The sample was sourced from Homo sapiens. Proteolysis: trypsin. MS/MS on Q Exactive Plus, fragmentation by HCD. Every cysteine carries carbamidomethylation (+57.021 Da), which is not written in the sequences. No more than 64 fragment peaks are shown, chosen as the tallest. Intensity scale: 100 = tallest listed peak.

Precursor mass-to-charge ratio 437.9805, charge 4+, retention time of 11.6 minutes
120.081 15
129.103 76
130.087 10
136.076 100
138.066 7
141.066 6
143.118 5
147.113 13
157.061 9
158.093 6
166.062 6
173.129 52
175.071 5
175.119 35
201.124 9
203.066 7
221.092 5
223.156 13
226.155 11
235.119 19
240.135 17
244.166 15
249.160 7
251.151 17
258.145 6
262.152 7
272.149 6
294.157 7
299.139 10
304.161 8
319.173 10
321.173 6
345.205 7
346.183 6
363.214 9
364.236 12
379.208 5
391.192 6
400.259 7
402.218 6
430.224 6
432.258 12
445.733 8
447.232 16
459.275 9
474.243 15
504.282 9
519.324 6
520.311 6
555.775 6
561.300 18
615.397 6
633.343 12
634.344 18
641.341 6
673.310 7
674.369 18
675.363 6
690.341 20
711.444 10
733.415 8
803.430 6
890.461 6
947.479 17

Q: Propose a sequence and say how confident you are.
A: KPHIYYGSLEEKER
ID confidence: very strong, 99%

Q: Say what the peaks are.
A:
mz,ion
175.119,y1
304.161,y2
432.258,y3
561.300,y4
690.341,y5
803.430,y6
402.218,y6++
890.461,y7
445.733,y7++
947.479,y8
474.243,y8++
555.775,y9++
226.155,b2
363.214,b3
430.224,b7++
158.093,y1-NH3
272.149,y4-H2O++
673.310,y5-NH3
345.205,b3-H2O
346.183,b3-NH3
459.275,b4-NH3
240.135,GSL-H2O internal
258.145,GSL internal
136.076,imm. Y

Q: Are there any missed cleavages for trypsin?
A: 1 in total, after K12.